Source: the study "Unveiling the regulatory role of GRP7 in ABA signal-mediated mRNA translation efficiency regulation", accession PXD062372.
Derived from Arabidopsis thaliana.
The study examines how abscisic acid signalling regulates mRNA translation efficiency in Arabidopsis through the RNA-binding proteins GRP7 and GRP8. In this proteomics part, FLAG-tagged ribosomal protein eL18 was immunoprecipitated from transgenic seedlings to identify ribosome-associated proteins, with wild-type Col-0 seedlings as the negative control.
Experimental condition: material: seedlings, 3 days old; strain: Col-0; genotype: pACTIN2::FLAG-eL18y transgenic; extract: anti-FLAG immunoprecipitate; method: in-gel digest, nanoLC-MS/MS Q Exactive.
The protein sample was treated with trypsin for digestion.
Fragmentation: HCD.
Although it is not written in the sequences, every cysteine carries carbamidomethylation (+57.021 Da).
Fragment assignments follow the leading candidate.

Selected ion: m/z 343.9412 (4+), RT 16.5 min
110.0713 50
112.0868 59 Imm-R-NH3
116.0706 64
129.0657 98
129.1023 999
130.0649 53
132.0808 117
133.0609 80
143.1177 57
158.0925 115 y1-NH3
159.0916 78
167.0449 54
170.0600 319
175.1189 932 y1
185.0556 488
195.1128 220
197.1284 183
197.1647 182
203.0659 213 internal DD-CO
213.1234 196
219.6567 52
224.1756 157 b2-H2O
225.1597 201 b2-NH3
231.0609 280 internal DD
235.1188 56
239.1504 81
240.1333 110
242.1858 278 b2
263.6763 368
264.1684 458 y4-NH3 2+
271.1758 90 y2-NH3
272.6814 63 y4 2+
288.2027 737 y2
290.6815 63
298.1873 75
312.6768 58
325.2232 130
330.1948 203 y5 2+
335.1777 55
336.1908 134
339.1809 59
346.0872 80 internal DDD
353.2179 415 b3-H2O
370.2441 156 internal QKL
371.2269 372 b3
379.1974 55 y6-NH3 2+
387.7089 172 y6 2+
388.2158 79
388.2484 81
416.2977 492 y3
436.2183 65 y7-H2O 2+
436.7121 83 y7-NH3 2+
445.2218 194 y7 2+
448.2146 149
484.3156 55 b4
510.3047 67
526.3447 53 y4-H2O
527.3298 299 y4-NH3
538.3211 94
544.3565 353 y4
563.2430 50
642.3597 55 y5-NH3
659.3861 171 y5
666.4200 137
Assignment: KLEIDDDQKLR (0.99)
Modified residues: none
Chemical formula: C58H101N17O21
Calculated monoisotopic mass: 1371.7358 Da
Precursor error: -0.1 ppm
Share of listed intensity explained: 57%
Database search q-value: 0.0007
Observed mass: 1371.736 Da
Residues whose order the peaks leave open: K1-L2